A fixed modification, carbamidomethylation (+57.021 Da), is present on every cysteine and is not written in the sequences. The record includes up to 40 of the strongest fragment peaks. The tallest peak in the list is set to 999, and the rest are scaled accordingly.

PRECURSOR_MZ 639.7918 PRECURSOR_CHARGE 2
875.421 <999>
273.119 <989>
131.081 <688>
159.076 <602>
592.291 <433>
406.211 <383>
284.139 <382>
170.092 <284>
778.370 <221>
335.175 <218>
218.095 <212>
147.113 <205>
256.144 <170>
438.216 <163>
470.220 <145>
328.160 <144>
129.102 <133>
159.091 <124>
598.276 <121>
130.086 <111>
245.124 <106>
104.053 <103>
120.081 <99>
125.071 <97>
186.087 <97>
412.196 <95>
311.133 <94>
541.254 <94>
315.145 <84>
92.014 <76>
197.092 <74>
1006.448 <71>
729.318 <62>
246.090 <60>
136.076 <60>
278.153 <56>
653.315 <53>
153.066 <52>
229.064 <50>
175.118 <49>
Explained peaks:
- y1 +K, 147.113
- y2 +M, 278.153
- y3 +G, 335.175
- y4 +A, 406.211
- y5 +W, 592.291
- y6 +W, 778.370
- y7 +P, 875.421
- y7++, 438.216
- b2 +SA, 159.076
- b3 +N, 273.119
- y1-H2O, 129.102
- y1-NH3, 130.086
- a2, 131.081
- a3, 245.124
- internal AN, 186.087
- internal NM-CO, 218.095
- internal NM, 246.090
- internal PW-CO, 256.144
- internal PW, 284.139
- internal WAG, 315.145
- internal PWW, 470.220
- internal PWWA, 541.254
- internal PWWAG, 598.276
- internal PWWAGM, 729.318
- immonium M, 104.053
- immonium W, 159.091
Best match: SANMPWWAGMK
Conf.: 0.99
Mods: none; Theoretical neutral mass: 1277.5685 Da; Precursor mass error: +0.4 ppm; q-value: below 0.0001; Protein: Tr-type G domain-containing protein (PANT1444_LOCUS10410, A0A7S0ELL7); Protein's organism: Phaeocystis antarctica; Measured neutral mass: 1277.569 Da

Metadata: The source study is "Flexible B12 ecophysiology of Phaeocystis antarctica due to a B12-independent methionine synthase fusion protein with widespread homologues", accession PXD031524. The material is from Phaeocystis antarctica. Proteolysis was carried out with trypsin. Data acquired on Q Exactive.